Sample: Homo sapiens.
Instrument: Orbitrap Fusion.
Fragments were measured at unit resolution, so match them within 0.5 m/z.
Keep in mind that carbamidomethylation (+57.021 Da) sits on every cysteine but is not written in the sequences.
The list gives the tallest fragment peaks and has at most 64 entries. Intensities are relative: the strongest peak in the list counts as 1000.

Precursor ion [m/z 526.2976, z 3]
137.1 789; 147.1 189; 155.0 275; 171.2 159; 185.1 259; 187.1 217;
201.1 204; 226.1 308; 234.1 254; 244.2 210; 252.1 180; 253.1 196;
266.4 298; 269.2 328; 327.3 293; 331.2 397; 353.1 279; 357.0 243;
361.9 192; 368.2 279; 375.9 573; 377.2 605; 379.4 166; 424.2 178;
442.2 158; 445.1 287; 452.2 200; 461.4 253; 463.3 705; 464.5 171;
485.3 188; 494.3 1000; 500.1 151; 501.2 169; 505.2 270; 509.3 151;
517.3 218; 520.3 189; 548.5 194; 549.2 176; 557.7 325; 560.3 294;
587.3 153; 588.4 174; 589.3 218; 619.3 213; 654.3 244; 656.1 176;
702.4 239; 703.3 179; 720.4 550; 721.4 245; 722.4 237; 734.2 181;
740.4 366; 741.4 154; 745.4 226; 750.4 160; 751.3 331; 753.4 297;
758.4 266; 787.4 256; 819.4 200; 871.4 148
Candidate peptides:
1) K[Label:13C(6)15N(2)]PQTPPTVTNHVGGK[Label:13C(6)15N(2)], confident, 99%
Molecular formula: C56[13C]12H113N17[15N]4O21
Precursor error: +0.4 ppm
Intensity explained: 36%
Bonds covered: 10 of 14
Annotation: 137.1 = y(1)-H2O | 155.0 = y(1) | 234.1 = b(2) | 252.1 = y(3)-NH3 | 269.2 = y(3) | 368.2 = y(4) | 463.3 = b(4) | 464.5 = b(4) isotope | 505.2 = y(5) | 509.3 = y(10)++ | 520.3 = prec-H2O+++ | 557.7 = y(11)++ | 560.3 = b(5) | 619.3 = y(6) | 720.4 = y(7) | 721.4 = y(7) isotope | 740.4 = b(7)-H2O | 741.4 = b(7)-H2O isotope | 758.4 = b(7) | 819.4 = y(8)